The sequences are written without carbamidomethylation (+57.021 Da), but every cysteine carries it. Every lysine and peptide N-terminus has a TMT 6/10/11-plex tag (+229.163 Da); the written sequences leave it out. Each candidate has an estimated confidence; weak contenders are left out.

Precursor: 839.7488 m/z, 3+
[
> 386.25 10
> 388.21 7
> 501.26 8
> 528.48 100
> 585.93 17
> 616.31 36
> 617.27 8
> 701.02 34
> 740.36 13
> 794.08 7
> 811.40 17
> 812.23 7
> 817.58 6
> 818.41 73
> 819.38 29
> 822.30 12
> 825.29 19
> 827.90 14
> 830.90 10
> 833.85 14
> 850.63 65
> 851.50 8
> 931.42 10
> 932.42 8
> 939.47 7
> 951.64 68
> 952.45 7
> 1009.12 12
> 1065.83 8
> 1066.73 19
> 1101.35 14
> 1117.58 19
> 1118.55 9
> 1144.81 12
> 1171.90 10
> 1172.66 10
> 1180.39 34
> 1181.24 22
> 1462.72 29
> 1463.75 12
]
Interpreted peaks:
y_4 386.25
y_11^2 528.48
y_12^2 585.93
y_14^2 701.02
y_16^2 794.08
y_17^2 850.63
y_19^2 951.64
y_20^2 1009.12
y_21^2 1065.83
y_22^2 1101.35
b_2 388.21
b_3 501.26
b_4 616.31
b_6 818.41
b_7 931.42
b_9 1117.58
b_12 1462.72
b_19^2 1066.73
b_22^2 1171.90
y_8-NH3 740.36
y_9-NH3 811.40
y_10-NH3 939.47
precursor-H2O^3 833.85
b_4+i 617.27
y_9-NH3+i 812.23
b_6+i 819.38
b_9+i 1118.55
b_12+i 1463.75
Interpretation: SAIDSDIGETEDVQAGGTRGPGR [almost certain, 99%]
Modifications: only the fixed ones | Molecular formula: C99[13C]4H170N31[15N]O41 | Error: -2.4 ppm | Bonds covered: 11 of 22 | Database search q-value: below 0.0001 | Protein match: ATP-binding cassette, subfamily A (ABC1), member 8a (Abca8a, D3ZCF8) | Location: 798-820 | Order taken from the database: S5-D6, G8-E9, T10-E11, V13-R19, G20-G22

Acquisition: The sample under study is from Rattus norvegicus. Sample details: strain: Han Wistar (RjHan:WI); time: 12 weeks on diet; diet: CDAA and CSAA animals mixed in one TMT plex. The enzyme used for digestion was trypsin. Fragmentation: CID; instrument: Orbitrap Fusion Lumos. Expect fragment mass errors of up to 0.5 m/z.